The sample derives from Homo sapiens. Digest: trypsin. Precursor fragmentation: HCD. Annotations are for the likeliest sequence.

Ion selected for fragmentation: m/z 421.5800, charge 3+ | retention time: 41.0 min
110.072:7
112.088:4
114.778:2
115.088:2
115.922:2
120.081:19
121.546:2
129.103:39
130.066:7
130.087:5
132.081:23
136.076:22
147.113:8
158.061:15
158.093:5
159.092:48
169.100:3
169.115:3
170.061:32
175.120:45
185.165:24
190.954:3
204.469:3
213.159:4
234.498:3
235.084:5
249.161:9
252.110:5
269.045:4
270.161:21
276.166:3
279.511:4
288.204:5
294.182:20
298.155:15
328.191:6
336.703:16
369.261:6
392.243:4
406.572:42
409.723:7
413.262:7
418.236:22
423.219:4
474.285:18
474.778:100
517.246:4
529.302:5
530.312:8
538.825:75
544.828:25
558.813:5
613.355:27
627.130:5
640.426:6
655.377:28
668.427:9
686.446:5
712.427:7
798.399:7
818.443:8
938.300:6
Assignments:
175.120: y1
288.204: y2
336.703: y5++
418.236: y6++
474.778: y7++
538.825: y8++
158.093: b2++
655.377: y5-NH3
328.191: y5-NH3++
818.443: y6-NH3
409.723: y6-NH3++
530.312: y8-NH3++
298.155: b2-NH3
112.088: imm(R-NH3)
136.076: imm(Y)
159.092: imm(W)
Sequence: WKLYPRMLR
Probability: 0.99
Other contenders: none in contention
Chemical formula: C60H95N17O11S; Mass error: +5.1 ppm; From protein: 2-Hydroxyacid oxidase 1 (HAO1, Q9UJM8); Species: Homo sapiens; Measured neutral mass: 1261.718 Da